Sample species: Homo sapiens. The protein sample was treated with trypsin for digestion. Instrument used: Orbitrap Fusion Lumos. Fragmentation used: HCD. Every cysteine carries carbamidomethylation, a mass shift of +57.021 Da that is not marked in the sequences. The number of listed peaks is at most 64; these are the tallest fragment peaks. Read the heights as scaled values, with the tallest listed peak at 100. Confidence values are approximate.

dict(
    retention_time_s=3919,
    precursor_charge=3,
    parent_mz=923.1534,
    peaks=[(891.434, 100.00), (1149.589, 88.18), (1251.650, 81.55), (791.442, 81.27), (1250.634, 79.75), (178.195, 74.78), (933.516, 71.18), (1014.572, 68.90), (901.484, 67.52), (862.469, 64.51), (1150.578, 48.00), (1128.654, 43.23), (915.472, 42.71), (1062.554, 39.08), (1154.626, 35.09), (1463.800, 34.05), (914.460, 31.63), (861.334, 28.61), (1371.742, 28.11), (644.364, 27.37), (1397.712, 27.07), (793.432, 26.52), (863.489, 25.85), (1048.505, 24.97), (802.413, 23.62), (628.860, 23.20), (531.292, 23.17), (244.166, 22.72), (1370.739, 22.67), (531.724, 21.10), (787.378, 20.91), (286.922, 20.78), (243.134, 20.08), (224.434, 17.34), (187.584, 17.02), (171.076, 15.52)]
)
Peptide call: RVGVQDFVLLENFTSEAAFIENLR - confident
Elemental formula: C125H195N33O38; Monoisotopic mass: 2766.4341 Da; Mass error: +1.5 ppm; Intensity explained: 51%; Bond coverage: 13 of 23; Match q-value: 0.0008; Taxon: Homo sapiens; Measured neutral mass: 2766.438 Da; Specificity: one end was not made by the enzyme; Order taken from the database: R1-F7, L10-E11, E21-R24
Assignments: y4 = 531.29, y5 +I = 644.36, y6 +F = 791.44, y7 +A = 862.47, y8 +A = 933.52, y9 +E = 1062.55, y10 +S = 1149.59, y11 +T = 1250.63, y12 +F = 1397.71, b7 = 802.41, b8 +V = 901.48, b9 +L = 1014.57, b11^2 +LE = 628.86, b12 +N = 1370.74, int LE = 243.13, b12 13C = 1371.74